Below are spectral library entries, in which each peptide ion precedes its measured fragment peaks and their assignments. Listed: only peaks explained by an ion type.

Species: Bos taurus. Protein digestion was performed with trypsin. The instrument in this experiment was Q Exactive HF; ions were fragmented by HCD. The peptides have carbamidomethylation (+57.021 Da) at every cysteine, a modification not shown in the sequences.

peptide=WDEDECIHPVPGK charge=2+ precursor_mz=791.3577
(110.070 15) Imm-H
(129.103 24) y1-18
(130.085 9) y1-17
(147.113 26) y1
(159.090 38) Imm-W
(204.134 15) y2
(301.187 100) y3
(302.110 12) b2
(497.306 18) y5
(782.362 13) parent-18^2
(782.865 14) parent-18^2 iso1
(907.475 9) y8
(1036.500 9) y9
(1085.390 14) b8
(1253.512 11) a10
(1280.579 16) y11
(1281.522 17) b10
(1395.597 16) y12
Confidence: 99%

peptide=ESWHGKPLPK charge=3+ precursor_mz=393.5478
(110.071 84) Imm-H
(129.102 58) y1-18
(130.086 19) y1-17
(147.113 40) y1
(159.092 39) Imm-W
(189.088 9) a2
(199.072 8) b2-18
(227.655 19) y4^2
(244.166 100) y2
(323.182 20) internal HGK
(357.248 8) y3
(387.544 18) parent-18^3
(388.744 27) y7^2
(402.692 12) b7-18^2
(454.302 20) y4
(459.237 9) b8-18^2
(522.208 20) b4-18
(525.294 8) y9^2
(579.232 8) b5-18
(639.418 12) y6
(707.318 14) b6-18
Confidence: 99%

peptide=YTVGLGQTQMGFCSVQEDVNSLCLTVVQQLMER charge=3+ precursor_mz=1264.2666
(175.118 35) y1
(202.083 10) internal NS
(265.119 12) b2
(304.159 17) y2
(315.165 9) internal SVQ
(346.171 9) b3-18
(355.126 8) internal QED-18
(373.133 12) internal QED
(435.203 31) y3
(472.201 8) internal VQED
(548.286 28) y4
(676.342 35) y5
(701.362 8) b7-18
(786.395 8) y6-18
(787.382 8) y6-17
(804.401 78) y6
(903.469 100) y7
(930.460 11) b9-18
(948.480 16) b9
(1002.543 50) y8
(1061.510 10) b10-18
(1062.491 9) b10-17
(1079.520 17) b10
(1103.585 82) y9
(1118.526 8) b11-18
(1136.534 13) b11
(1216.669 43) y10
(1266.583 11) b12-17
(1283.598 10) b12
(1376.696 88) y11
(1443.627 8) b13
(1489.779 27) y12
(1576.794 19) y13
(1629.738 9) b15
(1672.854 7) y14-18
(1673.829 7) y14-17
(1690.865 38) y14
(1789.922 7) y15
(1904.970 8) y16
Confidence: 99%

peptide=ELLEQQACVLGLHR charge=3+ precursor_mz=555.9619
(110.071 69) Imm-H
(158.093 20) y1-17
(175.119 76) y1
(215.140 100) a2
(225.126 15) b2-18
(243.134 46) b2
(482.283 48) y4
(595.366 40) y5
(647.325 21) y11-17^2
(694.428 24) y6
(723.372 15) b6-18
(854.470 32) y7
(925.504 33) y8
Confidence: 99%